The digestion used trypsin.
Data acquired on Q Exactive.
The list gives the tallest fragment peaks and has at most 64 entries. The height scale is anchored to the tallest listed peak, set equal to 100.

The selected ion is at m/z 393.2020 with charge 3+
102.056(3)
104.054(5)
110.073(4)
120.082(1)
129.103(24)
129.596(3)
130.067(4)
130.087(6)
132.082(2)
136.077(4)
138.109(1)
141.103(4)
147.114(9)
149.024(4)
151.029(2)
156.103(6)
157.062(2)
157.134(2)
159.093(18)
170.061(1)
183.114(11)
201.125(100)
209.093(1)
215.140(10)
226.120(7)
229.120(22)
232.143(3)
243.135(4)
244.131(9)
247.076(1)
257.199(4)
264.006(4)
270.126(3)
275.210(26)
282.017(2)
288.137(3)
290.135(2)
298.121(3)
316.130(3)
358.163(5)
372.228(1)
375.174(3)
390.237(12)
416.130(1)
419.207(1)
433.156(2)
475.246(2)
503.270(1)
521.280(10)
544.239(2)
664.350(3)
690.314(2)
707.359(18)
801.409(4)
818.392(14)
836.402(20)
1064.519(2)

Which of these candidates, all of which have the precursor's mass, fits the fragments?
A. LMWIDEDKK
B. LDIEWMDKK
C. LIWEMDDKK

Best fit: B
Matched ions (b and y): 5 for A, 10 for B and 5 for C.

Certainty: very strong
Assigned peaks:
m/z 102.056: imm E
m/z 104.054: imm M
m/z 129.103: y1-H2O+
m/z 129.596: y2-NH3++
m/z 130.087: y1-NH3+
m/z 138.109: y2++
m/z 147.114: y1+
m/z 159.093: imm W
m/z 201.125: a2+
m/z 215.140: internal IE-CO
m/z 229.120: b2+
m/z 243.135: internal IE
m/z 244.131: internal DK
m/z 247.076: internal MD
m/z 257.199: y2-H2O+
m/z 275.210: y2+
m/z 288.137: internal EW-CO
m/z 298.121: internal EW-H2O
m/z 316.130: internal EW
m/z 358.163: internal DIE
m/z 372.228: y3-H2O+
m/z 375.174: internal MDK
m/z 390.237: y3+
m/z 433.156: internal WMD
m/z 475.246: y7++
m/z 503.270: y4-H2O+
m/z 521.280: y4+
m/z 707.359: y5+
m/z 818.392: y6-H2O+
m/z 836.402: y6+
m/z 1064.519: y8+